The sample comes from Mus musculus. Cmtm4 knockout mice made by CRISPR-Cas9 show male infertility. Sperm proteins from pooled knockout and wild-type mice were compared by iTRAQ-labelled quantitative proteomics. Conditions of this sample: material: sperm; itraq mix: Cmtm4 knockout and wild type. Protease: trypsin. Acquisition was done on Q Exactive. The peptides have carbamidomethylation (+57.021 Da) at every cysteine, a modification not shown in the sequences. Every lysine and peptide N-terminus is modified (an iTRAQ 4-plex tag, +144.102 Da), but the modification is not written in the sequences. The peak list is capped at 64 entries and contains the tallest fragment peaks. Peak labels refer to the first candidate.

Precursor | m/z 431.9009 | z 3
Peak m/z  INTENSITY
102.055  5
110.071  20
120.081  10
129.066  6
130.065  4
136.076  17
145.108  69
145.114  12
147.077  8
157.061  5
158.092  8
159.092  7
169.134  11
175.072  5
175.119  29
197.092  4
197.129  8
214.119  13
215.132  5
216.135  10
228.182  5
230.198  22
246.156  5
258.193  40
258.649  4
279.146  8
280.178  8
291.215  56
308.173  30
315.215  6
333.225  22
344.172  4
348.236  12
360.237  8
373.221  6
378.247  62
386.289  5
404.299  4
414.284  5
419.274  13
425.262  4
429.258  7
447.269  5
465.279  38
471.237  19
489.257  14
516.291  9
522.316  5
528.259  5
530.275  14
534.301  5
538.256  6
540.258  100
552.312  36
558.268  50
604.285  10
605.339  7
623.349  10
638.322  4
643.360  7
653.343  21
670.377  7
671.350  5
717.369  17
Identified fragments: Y immonium 136.076; tag ion 145.108; internal-SS-CO 147.077; internal-SS-H2O 157.061; internal-SS 175.072; a(1)+ 280.178; y(1)+ 291.215; b(1)+ 308.173; y(2)-H2O+ 360.237; y(2)+ 378.247; y(3)-H2O+ 447.269; y(3)+ 465.279; b(2)+ 471.237; a(3)+ 530.275; y(4)-H2O+ 534.301; b(3)-H2O+ 540.258; y(4)+ 552.312; b(3)+ 558.268; y(5)-H2O+ 605.339; y(5)+ 623.349; a(4)+ 643.360; b(4)-H2O+ 653.343; b(4)+ 671.350
Proposed sequence: YYSIASSSK, 99%
PTMs: only the fixed ones
Chemical formula: C53[13C]6H92N12[15N]2O18
Calculated monoisotopic mass: 1292.6856 Da
Precursor error: -3.7 ppm
Bonds covered: 8 of 8
From protein: NADPH--cytochrome P450 reductase (Por, P37040)
Protein positions: 455-463
Taxon: Mus musculus
Observed mass: 1292.681 Da
Residues whose order the peaks leave open: none